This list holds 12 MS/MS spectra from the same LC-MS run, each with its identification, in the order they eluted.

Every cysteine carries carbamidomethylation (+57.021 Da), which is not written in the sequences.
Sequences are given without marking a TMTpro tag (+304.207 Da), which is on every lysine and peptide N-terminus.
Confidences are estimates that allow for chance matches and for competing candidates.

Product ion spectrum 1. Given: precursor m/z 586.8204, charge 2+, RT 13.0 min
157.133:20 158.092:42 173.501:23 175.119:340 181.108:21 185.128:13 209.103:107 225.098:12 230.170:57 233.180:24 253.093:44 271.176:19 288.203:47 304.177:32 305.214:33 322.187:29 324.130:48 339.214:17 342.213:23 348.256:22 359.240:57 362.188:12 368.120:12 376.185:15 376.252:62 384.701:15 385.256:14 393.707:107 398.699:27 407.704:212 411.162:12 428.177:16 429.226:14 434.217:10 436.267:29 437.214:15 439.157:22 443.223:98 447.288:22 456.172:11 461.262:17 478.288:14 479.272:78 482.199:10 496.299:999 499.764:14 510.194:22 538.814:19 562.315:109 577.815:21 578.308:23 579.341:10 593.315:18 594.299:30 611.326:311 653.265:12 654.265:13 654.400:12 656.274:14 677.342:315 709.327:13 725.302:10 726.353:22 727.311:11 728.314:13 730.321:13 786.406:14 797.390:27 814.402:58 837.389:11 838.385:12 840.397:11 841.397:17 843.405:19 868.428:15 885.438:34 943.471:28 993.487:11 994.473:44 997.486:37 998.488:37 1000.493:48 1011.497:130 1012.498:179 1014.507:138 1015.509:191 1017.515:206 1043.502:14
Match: AADDHALR 0.99
Formula: C43[13C]7H82N14[15N]2O16
Share of listed intensity explained: 67%
Protein's organism: Rattus norvegicus
Fragment assignments: 496.299 -> y4 | 175.119 -> y1 | 677.342 -> b4 | 611.326 -> y5 | 407.704 -> b5^2 | 562.315 -> b3 | 209.103 -> int. HA | 443.223 -> b6^2 | 479.272 -> y4-NH3 | 376.252 -> b1 | 814.402 -> b5 | 359.240 -> y3 | 324.130 -> int. DHA | 288.203 -> y2 | 253.093 -> int. DH | 158.092 -> y1-NH3 | 885.438 -> b6 | 305.214 -> intact tag | 594.299 -> y5-NH3 | 322.187 -> int. HAL | 797.390 -> y7 | 398.699 -> b5-H2O^2 | 578.308 -> precursor-NH3^2 | 342.213 -> y3-NH3 | 439.157 -> int. ADDH | 348.256 -> a1 | 447.288 -> b2 | 726.353 -> y6 | 577.815 -> precursor-H2O^2 | 181.108 -> int. HA-CO | 157.133 -> int. AL-CO | 271.176 -> y2-NH3 | 593.315 -> y5-H2O | 437.214 -> int. DHAL | 786.406 -> a5 | 478.288 -> y4-H2O | 499.764 -> b7^2 | 709.327 -> y6-NH3 | 185.128 -> int. AL | 225.098 -> int. DH-CO | 368.120 -> int. DDH | 434.217 -> b6-H2O^2

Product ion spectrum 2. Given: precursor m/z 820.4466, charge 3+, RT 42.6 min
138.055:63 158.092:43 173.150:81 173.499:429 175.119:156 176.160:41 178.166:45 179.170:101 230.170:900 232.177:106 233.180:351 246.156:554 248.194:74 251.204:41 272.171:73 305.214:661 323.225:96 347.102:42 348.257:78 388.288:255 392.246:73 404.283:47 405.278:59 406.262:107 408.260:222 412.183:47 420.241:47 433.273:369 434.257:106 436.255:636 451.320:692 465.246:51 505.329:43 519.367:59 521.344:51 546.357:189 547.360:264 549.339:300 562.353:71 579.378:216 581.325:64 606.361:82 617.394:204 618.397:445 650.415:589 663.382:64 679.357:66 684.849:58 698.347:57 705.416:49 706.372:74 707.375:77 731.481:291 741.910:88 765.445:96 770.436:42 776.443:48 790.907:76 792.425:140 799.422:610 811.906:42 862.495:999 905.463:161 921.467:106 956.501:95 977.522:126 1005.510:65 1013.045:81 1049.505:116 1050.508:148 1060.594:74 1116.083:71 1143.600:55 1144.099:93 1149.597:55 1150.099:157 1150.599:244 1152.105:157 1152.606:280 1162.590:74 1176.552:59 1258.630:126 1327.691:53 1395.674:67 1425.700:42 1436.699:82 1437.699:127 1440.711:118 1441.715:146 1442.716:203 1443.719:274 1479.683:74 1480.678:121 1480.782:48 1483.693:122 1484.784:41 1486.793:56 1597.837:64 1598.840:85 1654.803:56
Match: MLGGEEEKDPDAQK 0.99
Formula: C87[13C]21H178N20[15N]6O35S
Share of listed intensity explained: 39%
Protein's organism: Rattus norvegicus
Fragment assignments: 862.495 -> y5 | 451.320 -> y1 | 305.214 -> intact tag | 436.255 -> b1 | 799.422 -> b9^2 | 650.415 -> y3 | 549.339 -> b2 | 408.260 -> a1 | 579.378 -> y2 | 905.463 -> b11^2 | 1050.508 -> b7 | 792.425 -> b5 | 977.522 -> y6 | 921.467 -> b6 | 765.445 -> y4 | 741.910 -> b8^2 | 1598.840 -> b9 iso1 | 606.361 -> b3 | 790.907 -> b9-NH3^2 | 562.353 -> y2-NH3 | 1597.837 -> b9 | 663.382 -> b4 | 521.344 -> a2 | 705.416 -> y7^2 | 412.183 -> int. PDAQ

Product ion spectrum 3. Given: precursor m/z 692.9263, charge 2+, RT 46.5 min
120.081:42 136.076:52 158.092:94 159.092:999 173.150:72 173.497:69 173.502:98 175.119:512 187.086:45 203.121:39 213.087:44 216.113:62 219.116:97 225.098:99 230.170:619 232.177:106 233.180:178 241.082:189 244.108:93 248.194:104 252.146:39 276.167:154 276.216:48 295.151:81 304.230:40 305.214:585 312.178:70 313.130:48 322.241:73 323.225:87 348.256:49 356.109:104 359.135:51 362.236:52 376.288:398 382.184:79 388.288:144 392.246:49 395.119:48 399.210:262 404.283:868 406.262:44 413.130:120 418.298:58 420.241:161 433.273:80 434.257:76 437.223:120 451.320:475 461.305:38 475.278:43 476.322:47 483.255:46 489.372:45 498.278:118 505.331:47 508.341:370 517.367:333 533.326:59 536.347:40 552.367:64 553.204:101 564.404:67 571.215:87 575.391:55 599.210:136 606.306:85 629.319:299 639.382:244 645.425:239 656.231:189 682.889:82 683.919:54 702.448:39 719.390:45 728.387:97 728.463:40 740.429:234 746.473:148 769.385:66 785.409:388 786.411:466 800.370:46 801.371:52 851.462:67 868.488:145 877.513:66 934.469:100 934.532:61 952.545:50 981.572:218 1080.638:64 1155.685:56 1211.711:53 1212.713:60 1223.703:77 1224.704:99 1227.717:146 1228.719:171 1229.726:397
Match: VIQTMGK 0.99
Formula: C49[13C]14H111N11[15N]4O16S
Share of listed intensity explained: 32%
Fragment assignments: 404.283 -> b1 | 305.214 -> intact tag | 451.320 -> y1 | 376.288 -> a1 | 508.341 -> y2 | 517.367 -> b2 | 639.382 -> y3 | 645.425 -> b3 | 740.429 -> y4 | 981.572 -> y6 | 746.473 -> b4 | 868.488 -> y5 | 851.462 -> y5-NH3 | 877.513 -> b5 | 934.532 -> b6 | 683.919 -> precursor-H2O^2 | 489.372 -> a2 | 728.463 -> b4-H2O

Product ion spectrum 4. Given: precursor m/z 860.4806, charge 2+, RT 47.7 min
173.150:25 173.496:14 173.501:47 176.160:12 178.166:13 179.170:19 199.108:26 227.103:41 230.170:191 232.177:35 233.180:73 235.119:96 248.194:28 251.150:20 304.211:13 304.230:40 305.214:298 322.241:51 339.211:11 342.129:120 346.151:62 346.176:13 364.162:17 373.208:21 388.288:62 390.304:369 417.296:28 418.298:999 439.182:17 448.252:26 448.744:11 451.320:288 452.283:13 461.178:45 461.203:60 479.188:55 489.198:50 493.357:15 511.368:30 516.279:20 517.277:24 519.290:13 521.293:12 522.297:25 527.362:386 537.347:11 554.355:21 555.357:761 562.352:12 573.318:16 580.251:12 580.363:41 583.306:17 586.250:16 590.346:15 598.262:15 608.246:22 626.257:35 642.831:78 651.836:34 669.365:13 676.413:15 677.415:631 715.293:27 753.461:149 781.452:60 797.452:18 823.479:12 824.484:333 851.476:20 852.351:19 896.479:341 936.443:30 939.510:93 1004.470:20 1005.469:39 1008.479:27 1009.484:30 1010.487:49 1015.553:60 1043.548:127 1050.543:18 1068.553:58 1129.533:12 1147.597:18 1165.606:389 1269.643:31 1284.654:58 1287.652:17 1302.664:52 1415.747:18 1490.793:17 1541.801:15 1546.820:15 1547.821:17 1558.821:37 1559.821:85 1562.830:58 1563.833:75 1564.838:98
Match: LHPEDFPEK 0.99
Formula: C67[13C]14H124N14[15N]4O22
Share of listed intensity explained: 77%
Protein's organism: Rattus norvegicus
Fragment assignments: 418.298 -> b1 | 555.357 -> b2 | 677.415 -> y3 | 1165.606 -> y7 | 527.362 -> a2 | 390.304 -> a1 | 896.479 -> b5 | 824.484 -> y4 | 305.214 -> intact tag | 451.320 -> y1 | 753.461 -> a4 | 1043.548 -> b6 | 342.129 -> int. PED | 235.119 -> int. HP | 939.510 -> y5 | 642.831 -> y8-H2O^2 | 346.151 -> int. HPE-H2O | 1015.553 -> a6 | 781.452 -> b4 | 1068.553 -> y6 | 1284.654 -> y8-H2O | 479.188 -> int. HPED | 1302.664 -> y8 | 489.198 -> int. PEDF | 580.363 -> y2 | 227.103 -> int. PE | 651.836 -> y8^2 | 1269.643 -> b8 | 715.293 -> int. PEDFPE | 199.108 -> int. PE-CO | 851.476 -> precursor-H2O^2 | 1147.597 -> y7-H2O | 1050.543 -> y6-H2O | 583.306 -> y7^2 | 364.162 -> int. HPE | 586.250 -> int. PEDFP | 562.352 -> y2-H2O | 448.744 -> b5^2 | 537.347 -> b2-H2O

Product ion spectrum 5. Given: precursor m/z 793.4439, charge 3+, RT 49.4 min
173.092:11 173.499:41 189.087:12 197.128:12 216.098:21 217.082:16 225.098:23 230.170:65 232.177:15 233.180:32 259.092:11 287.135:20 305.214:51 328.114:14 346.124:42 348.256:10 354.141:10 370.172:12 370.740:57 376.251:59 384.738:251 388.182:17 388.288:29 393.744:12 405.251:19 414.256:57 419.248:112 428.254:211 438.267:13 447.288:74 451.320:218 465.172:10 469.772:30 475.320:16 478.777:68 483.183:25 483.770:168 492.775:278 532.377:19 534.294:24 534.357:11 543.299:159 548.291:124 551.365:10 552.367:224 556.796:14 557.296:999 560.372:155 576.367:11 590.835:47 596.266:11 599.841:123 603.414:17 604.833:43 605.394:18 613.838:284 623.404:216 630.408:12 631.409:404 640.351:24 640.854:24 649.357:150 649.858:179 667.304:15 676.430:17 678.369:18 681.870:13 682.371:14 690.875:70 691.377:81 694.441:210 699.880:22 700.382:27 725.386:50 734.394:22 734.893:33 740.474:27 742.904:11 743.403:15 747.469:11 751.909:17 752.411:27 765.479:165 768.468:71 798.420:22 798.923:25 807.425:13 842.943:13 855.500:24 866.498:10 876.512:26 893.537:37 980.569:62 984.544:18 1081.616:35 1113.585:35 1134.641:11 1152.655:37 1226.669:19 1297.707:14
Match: AALAHSEEIATSQAAATK 0.99
Formula: C90[13C]14H174N24[15N]4O34
Share of listed intensity explained: 84%
Fragment assignments: 557.296 -> b8^2 | 631.409 -> b4 | 613.838 -> b9^2 | 492.775 -> b7^2 | 384.738 -> b5^2 | 552.367 -> y2 | 451.320 -> y1 | 623.404 -> y3 | 428.254 -> b6^2 | 694.441 -> y4 | 649.858 -> b10^2 iso1 | 483.770 -> b7-H2O^2 | 765.479 -> y5 | 560.372 -> b3 | 649.357 -> b10^2 | 548.291 -> b8-H2O^2 | 419.248 -> b6-H2O^2 | 691.377 -> b11-H2O^2 iso1 | 447.288 -> b2 | 768.468 -> b5 | 690.875 -> b11-H2O^2 | 980.569 -> y7 | 376.251 -> b1 | 305.214 -> intact tag | 604.833 -> b9-H2O^2 | 346.124 -> int. SEE | 1152.655 -> y9 | 893.537 -> y6 | 1113.585 -> b8 | 1081.616 -> y8 | 734.893 -> b12-H2O^2 iso1 | 740.474 -> a5 | 700.382 -> b11^2 iso1 | 876.512 -> y6-NH3 | 483.183 -> int. HSEE | 798.923 -> b13-H2O^2 iso1 | 640.854 -> b10-H2O^2 iso1 | 855.500 -> b6 | 640.351 -> b10-H2O^2 | 225.098 -> int. HS | 734.394 -> b12-H2O^2 | 699.880 -> b11^2 | 798.420 -> b13-H2O^2 | 216.098 -> int. SQ | 287.135 -> int. SQA | 1226.669 -> b9 | 532.377 -> a3 | 605.394 -> y3-H2O | 984.544 -> b7 | 676.430 -> y4-H2O | 603.414 -> a4 | 388.182 -> int. ATSQ | 217.082 -> int. SE | 743.403 -> b12^2 | 1297.707 -> b10 | 328.114 -> int. SEE-H2O | 438.267 -> y6-H2O^2 | 807.425 -> b13^2 | 842.943 -> b14^2 | 189.087 -> int. TS | 747.469 -> y5-H2O | 259.092 -> int. EE | 1134.641 -> y9-H2O | 173.092 -> int. AT | 534.357 -> y2-H2O | 348.256 -> a1 | 354.141 -> int. HSE

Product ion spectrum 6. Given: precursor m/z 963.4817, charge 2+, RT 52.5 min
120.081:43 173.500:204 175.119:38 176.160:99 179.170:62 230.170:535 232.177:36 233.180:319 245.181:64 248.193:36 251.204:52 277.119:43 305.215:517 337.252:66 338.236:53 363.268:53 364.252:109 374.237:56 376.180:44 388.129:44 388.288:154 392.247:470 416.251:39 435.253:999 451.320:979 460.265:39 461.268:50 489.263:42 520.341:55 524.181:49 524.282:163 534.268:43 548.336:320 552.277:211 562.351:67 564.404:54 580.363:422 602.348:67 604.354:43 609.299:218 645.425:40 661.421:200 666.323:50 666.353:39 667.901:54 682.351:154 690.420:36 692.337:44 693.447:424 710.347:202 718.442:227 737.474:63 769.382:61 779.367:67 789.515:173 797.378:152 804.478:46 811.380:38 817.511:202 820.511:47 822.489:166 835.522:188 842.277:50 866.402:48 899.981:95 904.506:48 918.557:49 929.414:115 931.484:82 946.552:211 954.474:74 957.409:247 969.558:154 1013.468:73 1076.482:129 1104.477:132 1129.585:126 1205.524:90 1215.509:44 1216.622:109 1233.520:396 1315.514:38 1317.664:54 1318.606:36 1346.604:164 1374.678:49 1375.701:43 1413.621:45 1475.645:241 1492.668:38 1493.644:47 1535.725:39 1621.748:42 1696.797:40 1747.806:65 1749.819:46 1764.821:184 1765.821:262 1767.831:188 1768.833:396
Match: SCGTSCFELEK 0.99
Formula: C69[13C]14H134N16[15N]4O27S2
Share of listed intensity explained: 49%
Protein's organism: Rattus norvegicus
Fragment assignments: 451.320 -> y1 | 305.215 -> intact tag | 392.247 -> b1 | 693.447 -> y3 | 580.363 -> y2 | 1233.520 -> b8 | 957.409 -> b6 | 1475.645 -> b10 | 609.299 -> b3 | 552.277 -> b2 | 710.347 -> b4 | 822.489 -> y4 | 1346.604 -> b9 | 524.282 -> a2 | 969.558 -> y5 | 682.351 -> a4 | 797.378 -> b5 | 1104.477 -> b7 | 1076.482 -> a7 | 1129.585 -> y6 | 929.414 -> a6 | 1216.622 -> y7 | 364.252 -> a1 | 1205.524 -> a8 | 954.474 -> precursor-H2O^2 | 562.351 -> y2-H2O | 779.367 -> b5-H2O | 769.382 -> a5 | 1317.664 -> y8 | 524.181 -> int. SCFE | 1374.678 -> y9 | 804.478 -> y4-H2O | 1215.509 -> b8-H2O | 692.337 -> b4-H2O | 277.119 -> int. FE | 534.268 -> b2-H2O | 120.081 -> imm(F) | 1318.606 -> a9

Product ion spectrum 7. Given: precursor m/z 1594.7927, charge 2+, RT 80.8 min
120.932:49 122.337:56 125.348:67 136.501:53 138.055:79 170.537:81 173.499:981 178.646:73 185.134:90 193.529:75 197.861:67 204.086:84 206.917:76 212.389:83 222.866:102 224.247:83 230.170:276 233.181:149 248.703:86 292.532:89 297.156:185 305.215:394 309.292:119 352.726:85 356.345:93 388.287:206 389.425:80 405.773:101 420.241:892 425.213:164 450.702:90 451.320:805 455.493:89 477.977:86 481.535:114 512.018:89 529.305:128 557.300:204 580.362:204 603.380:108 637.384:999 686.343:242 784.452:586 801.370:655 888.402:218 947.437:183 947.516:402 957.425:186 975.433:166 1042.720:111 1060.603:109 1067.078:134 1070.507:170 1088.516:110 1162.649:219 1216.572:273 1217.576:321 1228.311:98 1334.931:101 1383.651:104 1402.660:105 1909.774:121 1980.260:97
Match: DHEDSSLQWSNPAQQTLYFGEK 0.99
Formula: C129[13C]14H212N32[15N]4O46
Share of listed intensity explained: 61%
Protein's organism: Rattus norvegicus
Fragment assignments: 637.384 -> y3 | 420.241 -> b1 | 451.320 -> y1 | 801.370 -> b4 | 784.452 -> y4 | 947.516 -> y5 | 305.215 -> intact tag | 1217.576 -> b8 iso1 | 1216.572 -> b8 | 686.343 -> b3 | 888.402 -> b5 | 557.300 -> b2 | 580.362 -> y2 | 957.425 -> b6-H2O | 297.156 -> int. PAQ | 947.437 -> a6 | 1070.507 -> b7-H2O | 975.433 -> b6 | 425.213 -> int. PAQQ | 529.305 -> a2 | 1088.516 -> b7 | 1060.603 -> y6 | 1402.660 -> b9

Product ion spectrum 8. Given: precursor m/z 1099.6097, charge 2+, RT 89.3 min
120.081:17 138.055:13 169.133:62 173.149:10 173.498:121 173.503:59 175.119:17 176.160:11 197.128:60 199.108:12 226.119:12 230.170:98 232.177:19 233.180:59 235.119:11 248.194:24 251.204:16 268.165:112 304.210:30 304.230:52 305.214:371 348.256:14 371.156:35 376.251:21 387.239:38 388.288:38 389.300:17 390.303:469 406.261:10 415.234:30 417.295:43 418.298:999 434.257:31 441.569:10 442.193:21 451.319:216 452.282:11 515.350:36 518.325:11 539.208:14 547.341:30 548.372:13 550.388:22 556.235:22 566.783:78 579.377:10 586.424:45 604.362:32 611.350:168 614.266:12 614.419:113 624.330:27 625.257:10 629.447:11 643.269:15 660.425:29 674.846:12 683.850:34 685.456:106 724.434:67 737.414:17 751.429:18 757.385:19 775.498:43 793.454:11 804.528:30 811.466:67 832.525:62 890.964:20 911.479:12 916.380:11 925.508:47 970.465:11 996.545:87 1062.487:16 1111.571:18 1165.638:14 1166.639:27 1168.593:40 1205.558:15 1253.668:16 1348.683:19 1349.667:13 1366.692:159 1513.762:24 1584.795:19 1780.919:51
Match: IPVAFPTGDANSLCK 0.99
Formula: C86[13C]14H162N20[15N]4O28S
Share of listed intensity explained: 74%
Protein's organism: Rattus norvegicus
Fragment assignments: 418.298 -> b1 | 390.303 -> a1 | 305.214 -> intact tag | 451.319 -> y1 | 611.350 -> y2 | 1366.692 -> y10 | 614.419 -> b3 | 268.165 -> int. PVA | 685.456 -> b4 | 996.545 -> y6 | 724.434 -> y3 | 811.466 -> y4 | 832.525 -> b5 | 169.133 -> int. PV-CO | 197.128 -> int. PV | 1780.919 -> y14 | 925.508 -> y5 | 586.424 -> a3 | 1168.593 -> y8 | 515.350 -> b2 | 371.156 -> int. PTGD | 683.850 -> y10^2 | 415.234 -> int. PVAF | 804.528 -> a5 | 1513.762 -> y11 | 556.235 -> int. PTGDAN | 442.193 -> int. PTGDA | 890.964 -> y14^2 | 1584.795 -> y12 | 1348.683 -> y10-H2O | 757.385 -> y11^2 | 1111.571 -> y7 | 120.081 -> imm(F) | 1349.667 -> y10-NH3 | 199.108 -> int. PT | 674.846 -> y10-H2O^2 | 793.454 -> y4-H2O

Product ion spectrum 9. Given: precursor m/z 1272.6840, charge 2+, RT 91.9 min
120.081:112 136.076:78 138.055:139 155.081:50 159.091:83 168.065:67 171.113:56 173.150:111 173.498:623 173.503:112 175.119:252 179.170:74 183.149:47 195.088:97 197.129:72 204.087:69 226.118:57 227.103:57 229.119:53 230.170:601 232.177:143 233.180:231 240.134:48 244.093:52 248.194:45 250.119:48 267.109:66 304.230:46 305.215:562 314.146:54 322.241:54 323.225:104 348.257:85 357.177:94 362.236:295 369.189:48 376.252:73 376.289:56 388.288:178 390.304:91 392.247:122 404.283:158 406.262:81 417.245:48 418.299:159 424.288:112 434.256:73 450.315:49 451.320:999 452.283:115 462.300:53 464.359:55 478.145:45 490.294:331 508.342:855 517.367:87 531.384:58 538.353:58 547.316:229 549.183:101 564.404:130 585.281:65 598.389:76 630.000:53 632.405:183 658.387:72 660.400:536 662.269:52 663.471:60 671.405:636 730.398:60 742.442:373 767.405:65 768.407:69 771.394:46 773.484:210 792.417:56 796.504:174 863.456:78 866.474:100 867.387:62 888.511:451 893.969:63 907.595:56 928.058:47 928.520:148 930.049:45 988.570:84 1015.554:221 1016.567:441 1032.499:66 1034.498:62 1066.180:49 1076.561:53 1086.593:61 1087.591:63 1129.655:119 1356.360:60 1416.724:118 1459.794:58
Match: GQGLLDQISNQASWAYGK 0.99
Formula: C101[13C]14H180N26[15N]4O34
Share of listed intensity explained: 51%
Protein's organism: Rattus norvegicus
Fragment assignments: 451.320 -> y1 | 508.342 -> y2 | 671.405 -> y3 | 305.215 -> intact tag | 660.400 -> b4 | 888.511 -> b6 | 1016.567 -> b7 | 742.442 -> y4 | 490.294 -> b2 | 362.236 -> b1 | 547.316 -> b3 | 1015.554 -> y6 | 773.484 -> b5 | 632.405 -> a4 | 928.520 -> y5 | 1129.655 -> b8 | 357.177 -> int. LDQ | 988.570 -> a7 | 159.091 -> imm(W) | 136.076 -> imm(Y) | 1087.591 -> y7 iso1 | 1086.593 -> y7 | 171.113 -> int. GL | 314.146 -> int. NQA | 462.300 -> a2 | 229.119 -> int. LD | 244.093 -> int. DQ

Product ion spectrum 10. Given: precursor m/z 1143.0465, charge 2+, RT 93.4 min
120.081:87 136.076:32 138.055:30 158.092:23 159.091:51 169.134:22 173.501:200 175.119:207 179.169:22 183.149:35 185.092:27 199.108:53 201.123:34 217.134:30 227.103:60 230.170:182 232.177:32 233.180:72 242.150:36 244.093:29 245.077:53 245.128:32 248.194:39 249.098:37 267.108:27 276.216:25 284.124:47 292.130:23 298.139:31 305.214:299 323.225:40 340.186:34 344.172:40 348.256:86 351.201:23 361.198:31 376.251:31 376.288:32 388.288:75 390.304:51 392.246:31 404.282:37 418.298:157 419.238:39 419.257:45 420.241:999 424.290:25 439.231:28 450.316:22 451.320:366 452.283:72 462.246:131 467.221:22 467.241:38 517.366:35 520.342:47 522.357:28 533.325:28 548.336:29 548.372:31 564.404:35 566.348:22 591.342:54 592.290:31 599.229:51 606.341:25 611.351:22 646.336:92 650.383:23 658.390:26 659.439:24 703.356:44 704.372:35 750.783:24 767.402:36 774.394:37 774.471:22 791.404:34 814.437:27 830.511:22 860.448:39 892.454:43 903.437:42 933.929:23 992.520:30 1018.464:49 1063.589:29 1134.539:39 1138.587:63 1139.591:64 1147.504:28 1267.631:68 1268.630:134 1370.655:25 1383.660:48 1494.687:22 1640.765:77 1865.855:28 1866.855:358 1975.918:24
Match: DPEGAEDEFVTSIETWR 0.99
Formula: C94[13C]7H150N22[15N]2O36
Share of listed intensity explained: 42%
Protein's organism: Rattus norvegicus
Fragment assignments: 420.241 -> b1 | 305.214 -> intact tag | 175.119 -> y1 | 462.246 -> y3 | 646.336 -> b3 | 120.081 -> imm(F) | 1267.631 -> y10 | 1139.591 -> y9 iso1 | 1138.587 -> y9 | 159.091 -> imm(W) | 599.229 -> int. PEGAED | 1018.464 -> b7 | 284.124 -> int. PEG | 703.356 -> b4 | 892.454 -> y7 | 903.437 -> b6 | 344.172 -> y2-NH3 | 1134.539 -> precursor-NH3^2 | 774.394 -> b5 | 704.372 -> y5 | 791.404 -> y6 | 392.246 -> a1 | 361.198 -> y2 | 1147.504 -> b8 | 1865.855 -> y16 | 158.092 -> y1-NH3 | 1494.687 -> b11

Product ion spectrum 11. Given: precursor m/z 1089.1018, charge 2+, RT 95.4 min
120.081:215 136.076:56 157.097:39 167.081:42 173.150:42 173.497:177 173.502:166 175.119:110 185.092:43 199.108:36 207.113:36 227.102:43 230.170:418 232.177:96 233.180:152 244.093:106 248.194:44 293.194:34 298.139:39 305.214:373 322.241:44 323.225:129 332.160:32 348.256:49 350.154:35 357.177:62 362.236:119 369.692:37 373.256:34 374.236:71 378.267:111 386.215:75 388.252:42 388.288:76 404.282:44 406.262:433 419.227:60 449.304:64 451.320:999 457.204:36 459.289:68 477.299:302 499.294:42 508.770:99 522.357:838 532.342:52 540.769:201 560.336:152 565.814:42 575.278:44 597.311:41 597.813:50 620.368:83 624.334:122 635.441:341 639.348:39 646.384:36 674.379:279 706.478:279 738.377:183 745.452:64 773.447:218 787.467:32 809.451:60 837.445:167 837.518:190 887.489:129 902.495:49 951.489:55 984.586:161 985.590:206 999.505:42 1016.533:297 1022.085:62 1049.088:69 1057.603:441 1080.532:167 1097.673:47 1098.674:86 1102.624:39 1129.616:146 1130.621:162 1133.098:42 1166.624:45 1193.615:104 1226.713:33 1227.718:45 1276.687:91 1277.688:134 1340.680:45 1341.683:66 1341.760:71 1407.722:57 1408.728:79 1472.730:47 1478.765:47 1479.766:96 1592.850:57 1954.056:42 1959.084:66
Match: TAM[Oxidation]NVNEIFMAIAK 0.99
Formula: C84[13C]14H163N19[15N]4O27S2
Share of listed intensity explained: 62%
Fragment assignments: 451.320 -> y1 | 522.357 -> y2 | 406.262 -> b1 | 305.214 -> intact tag | 635.441 -> y3 | 477.299 -> b2 | 1016.533 -> b7-CH4SO | 706.478 -> y4 | 674.379 -> b4-CH4SO | 773.447 -> b5-CH4SO | 120.081 -> imm(F) | 837.518 -> y5 | 738.377 -> b4 | 1080.532 -> b7 | 837.445 -> b5 | 1130.621 -> b8-CH4SO iso1 | 984.586 -> y6 | 560.336 -> b3-CH4SO | 1129.616 -> b8-CH4SO | 1277.688 -> b9-CH4SO iso1 | 887.489 -> b6-CH4SO | 624.334 -> b3 | 378.267 -> a1 | 244.093 -> int. NE | 1193.615 -> b8 | 1276.687 -> b9-CH4SO | 1408.728 -> b10-CH4SO iso1 | 459.289 -> b2-H2O | 1341.683 -> b9 iso1 | 449.304 -> a2 | 357.177 -> int. NEI | 809.451 -> a5 | 1407.722 -> b10-CH4SO | 951.489 -> b6 | 1478.765 -> b11-CH4SO | 1097.673 -> y7 | 1227.718 -> y8 iso1 | 1340.680 -> b9 | 457.204 -> int. NVNE | 350.154 -> int. FMA | 1226.713 -> y8

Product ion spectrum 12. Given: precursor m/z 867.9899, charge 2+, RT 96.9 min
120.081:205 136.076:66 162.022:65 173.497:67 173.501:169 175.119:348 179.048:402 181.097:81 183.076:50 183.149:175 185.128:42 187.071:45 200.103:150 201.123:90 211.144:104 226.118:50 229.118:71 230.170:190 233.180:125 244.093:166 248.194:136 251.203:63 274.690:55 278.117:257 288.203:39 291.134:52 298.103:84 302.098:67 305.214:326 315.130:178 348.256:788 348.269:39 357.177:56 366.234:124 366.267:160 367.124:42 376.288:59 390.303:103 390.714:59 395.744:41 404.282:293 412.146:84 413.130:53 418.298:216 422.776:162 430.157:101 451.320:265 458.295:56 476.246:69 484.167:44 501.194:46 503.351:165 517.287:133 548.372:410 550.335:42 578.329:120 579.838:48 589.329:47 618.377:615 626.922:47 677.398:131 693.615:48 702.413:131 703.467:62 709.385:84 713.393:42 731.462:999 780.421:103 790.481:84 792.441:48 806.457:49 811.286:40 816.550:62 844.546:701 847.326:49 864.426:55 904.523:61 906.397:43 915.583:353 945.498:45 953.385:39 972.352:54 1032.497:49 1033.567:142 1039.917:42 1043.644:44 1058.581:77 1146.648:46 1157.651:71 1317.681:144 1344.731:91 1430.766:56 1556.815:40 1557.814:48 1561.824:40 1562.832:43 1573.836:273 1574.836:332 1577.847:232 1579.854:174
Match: LCVLNEILATER 0.90
Formula: C69[13C]7H132N18[15N]2O23S
Share of listed intensity explained: 16%
Protein's organism: Rattus norvegicus
Fragment assignments: 175.119 -> y1 | 305.214 -> intact tag | 418.298 -> b1 | 1317.681 -> y11 | 1033.567 -> b6 | 677.398 -> b3 | 702.413 -> y6 | 578.329 -> b2 | 390.303 -> a1 | 790.481 -> b4 | 1058.581 -> y9 | 1157.651 -> y10 | 476.246 -> y4 | 904.523 -> b5 | 589.329 -> y5 | 1146.648 -> b7 | 945.498 -> y8 | 550.335 -> a2

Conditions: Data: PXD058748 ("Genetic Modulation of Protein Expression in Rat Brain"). The biological material was derived from Rattus norvegicus. Brain proteomes of two parental rat strains and 29 HXB/BXH recombinant inbred strains were profiled by TMT-based proteomics to map genetic regulation of protein expression. Runs are fractions of pooled TMT-labelled samples, so individual strains are mixed within each run. Recorded for this sample: material: whole brain. Enzyme: trypsin. Instrument used: Orbitrap Fusion. Fragmentation used: HCD.